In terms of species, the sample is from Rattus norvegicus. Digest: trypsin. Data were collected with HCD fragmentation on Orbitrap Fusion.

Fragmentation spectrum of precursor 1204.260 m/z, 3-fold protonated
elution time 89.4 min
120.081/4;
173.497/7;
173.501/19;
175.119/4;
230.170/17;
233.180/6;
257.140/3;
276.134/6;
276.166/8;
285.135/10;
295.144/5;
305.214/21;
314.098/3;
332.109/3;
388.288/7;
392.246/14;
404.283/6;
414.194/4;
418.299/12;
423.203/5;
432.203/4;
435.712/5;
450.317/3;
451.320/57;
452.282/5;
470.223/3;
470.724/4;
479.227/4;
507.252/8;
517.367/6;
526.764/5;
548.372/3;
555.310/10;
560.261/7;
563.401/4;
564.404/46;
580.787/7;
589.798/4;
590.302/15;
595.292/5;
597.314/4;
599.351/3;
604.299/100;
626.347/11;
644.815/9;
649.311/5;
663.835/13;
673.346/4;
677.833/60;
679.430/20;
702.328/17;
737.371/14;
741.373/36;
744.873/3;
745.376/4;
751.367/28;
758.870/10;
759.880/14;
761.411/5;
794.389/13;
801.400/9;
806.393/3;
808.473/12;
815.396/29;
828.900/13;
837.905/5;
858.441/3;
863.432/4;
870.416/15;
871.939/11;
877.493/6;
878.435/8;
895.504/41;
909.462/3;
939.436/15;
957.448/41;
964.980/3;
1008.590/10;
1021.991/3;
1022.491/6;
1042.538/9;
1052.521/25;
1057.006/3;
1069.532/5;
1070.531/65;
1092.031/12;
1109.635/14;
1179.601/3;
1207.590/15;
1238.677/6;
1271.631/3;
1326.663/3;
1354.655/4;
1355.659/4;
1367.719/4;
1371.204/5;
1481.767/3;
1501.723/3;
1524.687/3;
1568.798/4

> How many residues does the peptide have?
Length: 26 residues.

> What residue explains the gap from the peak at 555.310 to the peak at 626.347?
The spacing of 71.037 matches alanine (A), whose residue mass is 71.037.

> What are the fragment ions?
604.299 = b8++ | 1070.531 = b7 | 677.833 = b9++ | 451.320 = y1 | 564.404 = y2 | 895.504 = y5 | 957.448 = b6 | 741.373 = b4 | 815.396 = b11++ | 751.367 = b10++ | 1052.521 = b7-H2O | 305.214 = cleaved tag | 679.430 = y3 | 1207.590 = b8 | 870.416 = b5 | 939.436 = b6-H2O | 1109.635 = y7 | 392.246 = b1 | 808.473 = y4 | 626.347 = b3 | 871.939 = b12++ | 285.135 = int HF | 1008.590 = y6 | 555.310 = b2 | 1042.538 = a7 | 560.261 = int HFFQ | 1238.677 = y8 | 1022.491 = b15++ M+1 | 276.134 = int FQ | 877.493 = y5-H2O | 423.203 = int FFQ | 295.144 = int FF | 595.292 = b8-H2O++ | 1568.798 = y11 | 1355.659 = b9 M+1 | 432.203 = int HFF | 1354.655 = b9 | 1367.719 = y9 | 120.081 = immonium F | 863.432 = b12-NH3++ | 314.098 = int DES-H2O | 1021.991 = b15++ | 332.109 = int DES | 1481.767 = y10 | 806.393 = b11-H2O++ | 1179.601 = a8 | 257.140 = int HF-CO | 1501.723 = b10 | 1326.663 = a9

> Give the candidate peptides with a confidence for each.
[TMTpro]-SYADESLHFFQIGQDSNEETISEDLK[TMTpro] (near certain)

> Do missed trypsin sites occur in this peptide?
Zero missed sites.

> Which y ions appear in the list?
y1, y2, y3, y4, y5, y6, y7, y8, y9, y10 and y11.

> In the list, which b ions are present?
b1, b2, b3, b4, b5, b6, b7, b8, b9, b10, b11, b12 and b15.